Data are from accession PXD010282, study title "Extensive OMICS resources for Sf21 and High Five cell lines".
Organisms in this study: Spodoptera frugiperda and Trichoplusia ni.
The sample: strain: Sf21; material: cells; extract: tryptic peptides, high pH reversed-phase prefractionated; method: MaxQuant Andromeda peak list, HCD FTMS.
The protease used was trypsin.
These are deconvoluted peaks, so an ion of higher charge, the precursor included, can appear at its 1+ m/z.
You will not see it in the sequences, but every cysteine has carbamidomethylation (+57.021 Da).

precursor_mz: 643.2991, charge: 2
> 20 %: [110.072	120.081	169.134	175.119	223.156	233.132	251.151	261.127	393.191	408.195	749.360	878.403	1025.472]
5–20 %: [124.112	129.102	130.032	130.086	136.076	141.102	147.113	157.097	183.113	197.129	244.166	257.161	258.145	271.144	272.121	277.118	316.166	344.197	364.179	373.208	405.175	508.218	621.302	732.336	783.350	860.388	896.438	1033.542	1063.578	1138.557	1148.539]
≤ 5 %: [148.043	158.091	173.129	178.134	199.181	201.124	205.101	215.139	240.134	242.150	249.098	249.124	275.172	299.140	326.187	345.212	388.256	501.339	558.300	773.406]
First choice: M[Oxidation]LFEQIDSMR
How sure: 0.99
Chemical formula: C54H88N14O18S2 | Calculated mass: 1284.5842 Da | Precursor mass error: -0.5 ppm | Share of listed intensity explained: 55% | Backbone bonds with an ion: 8 of 9 | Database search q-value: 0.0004 | Observed mass: 1284.584 Da
Peak labels: 233.132 a2, 1025.472 y8, 878.403 y7, 393.191 y3, 261.127 b2, 175.119 y1, 120.081 imm. F, 749.360 y6, 408.195 b3, 621.302 y5, 508.218 y4, 197.129 b2-CH4SO, 860.388 y7-H2O, 344.197 b3-CH4SO, 732.336 y6-NH3, 1138.557 y9, 277.118 int(FE), 405.175 int(FEQ), 249.124 int(FE-CO), 158.091 y1-NH3, 242.150 int(QI)